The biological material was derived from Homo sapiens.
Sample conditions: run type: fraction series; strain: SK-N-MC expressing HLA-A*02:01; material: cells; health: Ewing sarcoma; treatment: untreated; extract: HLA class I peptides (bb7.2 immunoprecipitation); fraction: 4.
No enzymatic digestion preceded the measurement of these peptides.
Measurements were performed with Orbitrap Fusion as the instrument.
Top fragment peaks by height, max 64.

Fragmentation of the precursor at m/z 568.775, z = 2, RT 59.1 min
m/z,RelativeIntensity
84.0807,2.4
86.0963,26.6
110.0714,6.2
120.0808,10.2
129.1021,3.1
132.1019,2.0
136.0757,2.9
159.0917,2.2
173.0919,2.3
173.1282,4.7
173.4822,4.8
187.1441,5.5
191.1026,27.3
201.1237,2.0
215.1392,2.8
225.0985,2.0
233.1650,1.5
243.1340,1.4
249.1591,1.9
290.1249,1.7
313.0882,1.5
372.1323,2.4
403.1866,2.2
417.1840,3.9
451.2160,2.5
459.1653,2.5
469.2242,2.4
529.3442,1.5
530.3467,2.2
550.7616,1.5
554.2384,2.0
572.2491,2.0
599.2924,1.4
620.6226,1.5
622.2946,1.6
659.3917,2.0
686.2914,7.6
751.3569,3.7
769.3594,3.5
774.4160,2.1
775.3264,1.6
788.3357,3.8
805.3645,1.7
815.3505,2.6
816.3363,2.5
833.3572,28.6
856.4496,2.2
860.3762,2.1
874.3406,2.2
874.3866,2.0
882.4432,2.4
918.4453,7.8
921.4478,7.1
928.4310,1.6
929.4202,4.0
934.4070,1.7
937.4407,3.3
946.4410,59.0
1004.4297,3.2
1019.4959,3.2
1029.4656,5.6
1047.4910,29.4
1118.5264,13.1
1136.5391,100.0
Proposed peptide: SM(+15.99)HSLNFITA
Confidence in the match: 99%
Close rivals: n/a
Formula: C49H77N13O16S
Theoretical neutral mass: 1135.5332 Da
Bonds covered: 7 of 9
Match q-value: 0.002
Species: Homo sapiens
Measured neutral mass: 1135.535 Da
Order taken from the database: S1-H3
Assigned peaks:
86.10: imm(L/I)
110.07: imm(H)
120.08: imm(F)
173.09: y2-H2O
173.13: internal SL-CO
187.14: internal IT-CO
191.10: y2
201.12: internal SL
215.14: internal IT
225.10: internal HS
372.13: b3
417.18: b7^2
459.17: b4
554.24: b5-H2O
572.25: b5
622.29: b6-CH4SO
686.29: b6
769.36: b7-CH4SO
805.36: a7
815.35: b7-H2O
816.34: b7-NH3
833.36: b7
882.44: b8-CH4SO
918.45: a8
928.43: b8-H2O
929.42: b8-NH3
946.44: b8
1019.50: a9
1047.49: b9
1136.54: parent